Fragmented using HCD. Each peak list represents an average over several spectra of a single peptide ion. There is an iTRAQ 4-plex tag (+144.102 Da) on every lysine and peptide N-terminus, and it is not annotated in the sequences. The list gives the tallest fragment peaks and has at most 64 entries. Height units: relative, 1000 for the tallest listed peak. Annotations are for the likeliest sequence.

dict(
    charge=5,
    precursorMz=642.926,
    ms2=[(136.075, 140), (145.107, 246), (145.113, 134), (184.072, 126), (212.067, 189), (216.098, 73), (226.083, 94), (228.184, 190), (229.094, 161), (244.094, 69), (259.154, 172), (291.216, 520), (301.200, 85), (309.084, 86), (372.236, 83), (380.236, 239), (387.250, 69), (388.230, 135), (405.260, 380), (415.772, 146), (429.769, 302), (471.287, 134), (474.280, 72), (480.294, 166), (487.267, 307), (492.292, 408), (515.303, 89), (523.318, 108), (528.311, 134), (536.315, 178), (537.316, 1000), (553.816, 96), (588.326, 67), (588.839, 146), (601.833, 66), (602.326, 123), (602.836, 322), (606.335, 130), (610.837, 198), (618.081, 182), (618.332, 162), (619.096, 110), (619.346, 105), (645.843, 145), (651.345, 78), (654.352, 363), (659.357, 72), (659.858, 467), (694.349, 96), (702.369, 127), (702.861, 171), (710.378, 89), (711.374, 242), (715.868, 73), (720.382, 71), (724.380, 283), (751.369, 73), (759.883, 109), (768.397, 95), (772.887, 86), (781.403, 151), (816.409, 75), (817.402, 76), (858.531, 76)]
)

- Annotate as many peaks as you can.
  145.113: cleaved tag | 216.098: internal TN | 226.083: internal NE-H2O | 229.094: internal NN | 244.094: internal NE | 259.154: b_1 | 291.216: y_1 | 372.236: b_2 | 380.236: b_4++ | 387.250: y_2-H2O | 388.230: y_2-NH3 | 405.260: y_2 | 429.769: b_5++ | 471.287: b_6-H2O++ | 474.280: y_3-H2O | 480.294: b_6++ | 487.267: b_3 | 492.292: y_3 | 528.311: b_7-H2O++ | 537.316: b_7++ | 553.816: y_7++ | 588.326: y_4-H2O | 601.833: y_8-H2O++ | 602.326: y_8-NH3++ | 602.836: b_8++ | 606.335: y_4 | 610.837: y_8++ | 645.843: y_9-NH3++ | 651.345: b_9-NH3++ | 654.352: y_9++ | 659.858: b_9++ | 702.369: y_5-H2O | 702.861: y_10-NH3++ | 711.374: y_10++ | 715.868: b_10-NH3++ | 720.382: y_5 | 724.380: b_10++ | 759.883: y_11-NH3++ | 768.397: y_11++ | 772.887: b_11-NH3++ | 781.403: b_11++ | 816.409: y_6-H2O | 817.402: y_6-NH3 | 858.531: b_5

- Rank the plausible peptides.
  NLDKVTNMNENNNNSNKNNNSNK (99%)

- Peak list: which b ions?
  b1, b2, b3, b4, b5, b6, b7, b8, b9, b10 and b11.

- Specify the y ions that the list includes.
  y1, y2, y3, y4, y5, y7, y8, y9, y10 and y11.

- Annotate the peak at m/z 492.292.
  For m/z 492.292, the assignment is y_3: the last 3 residues (SNK), charge 1+.